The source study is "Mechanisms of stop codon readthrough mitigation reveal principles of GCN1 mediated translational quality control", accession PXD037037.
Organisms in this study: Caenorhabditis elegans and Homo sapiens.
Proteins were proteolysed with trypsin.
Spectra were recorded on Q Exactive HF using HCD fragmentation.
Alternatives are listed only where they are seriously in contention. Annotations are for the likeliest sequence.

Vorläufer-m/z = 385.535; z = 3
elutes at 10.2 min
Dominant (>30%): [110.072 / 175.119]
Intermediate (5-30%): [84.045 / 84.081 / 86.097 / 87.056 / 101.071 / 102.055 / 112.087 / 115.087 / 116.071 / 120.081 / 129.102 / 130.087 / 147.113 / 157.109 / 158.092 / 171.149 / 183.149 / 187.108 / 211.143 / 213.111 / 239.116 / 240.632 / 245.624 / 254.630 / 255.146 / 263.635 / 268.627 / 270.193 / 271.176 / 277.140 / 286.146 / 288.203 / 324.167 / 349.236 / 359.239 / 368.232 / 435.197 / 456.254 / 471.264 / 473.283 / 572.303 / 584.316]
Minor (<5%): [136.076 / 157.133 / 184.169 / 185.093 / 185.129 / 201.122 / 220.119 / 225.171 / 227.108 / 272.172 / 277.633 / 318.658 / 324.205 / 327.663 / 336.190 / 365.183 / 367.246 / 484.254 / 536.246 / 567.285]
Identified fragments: 84.045 (imm. E-H2O) | 86.097 (imm. L/I) | 87.056 (imm. N) | 101.071 (imm. Q) | 102.055 (imm. E) | 110.072 (imm. H) | 112.087 (imm. R-NH3) | 157.109 (y(1)-H2O) | 157.133 (internal AL-CO) | 158.092 (y(1)-NH3) | 175.119 (y(1)) | 185.129 (internal AL) | 227.108 (b(3)++) | 268.627 (b(4)-H2O++) | 270.193 (y(2)-H2O) | 271.176 (y(2)-NH3) | 277.633 (b(4)++) | 288.203 (y(2)) | 324.167 (b(2)) | 359.239 (y(3)) | 435.197 (b(3)-H2O) | 456.254 (y(4)-NH3) | 473.283 (y(4)) | 536.246 (b(4)-H2O) | 584.316 (y(5)-NH3)
Proposed sequence: HK[Carboxymethyl]ETQNALR, probability 75%